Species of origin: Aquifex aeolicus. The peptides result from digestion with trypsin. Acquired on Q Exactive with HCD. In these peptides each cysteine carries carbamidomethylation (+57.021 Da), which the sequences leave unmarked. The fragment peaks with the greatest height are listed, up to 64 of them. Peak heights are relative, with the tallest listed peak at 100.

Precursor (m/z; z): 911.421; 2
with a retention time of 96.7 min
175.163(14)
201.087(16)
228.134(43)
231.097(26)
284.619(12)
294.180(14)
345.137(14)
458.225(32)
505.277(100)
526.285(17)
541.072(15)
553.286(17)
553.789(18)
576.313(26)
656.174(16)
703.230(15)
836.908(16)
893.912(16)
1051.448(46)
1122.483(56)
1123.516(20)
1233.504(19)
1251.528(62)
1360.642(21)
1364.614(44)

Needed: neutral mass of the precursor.
It comes to 1820.827 Da, via (m/z − 1.00728) × 2.

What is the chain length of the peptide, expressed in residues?
A total of 16 residues.

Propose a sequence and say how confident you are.
LNTEIEACEGEAPNFK - very high, 99%

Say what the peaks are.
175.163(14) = ?
201.087(16) = EA internal
228.134(43) = b2
231.097(26) = TE internal
284.619(12) = ?
294.180(14) = y2
345.137(14) = NTE internal
458.225(32) = b4
505.277(100) = y4
526.285(17) = ?
541.072(15) = ?
553.286(17) = ?
553.789(18) = ?
576.313(26) = y5
656.174(16) = ?
703.230(15) = ?
836.908(16) = ?
893.912(16) = ?
1051.448(46) = y9
1122.483(56) = y10
1123.516(20) = ?
1233.504(19) = ?
1251.528(62) = y11
1360.642(21) = ?
1364.614(44) = y12

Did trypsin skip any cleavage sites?
None present.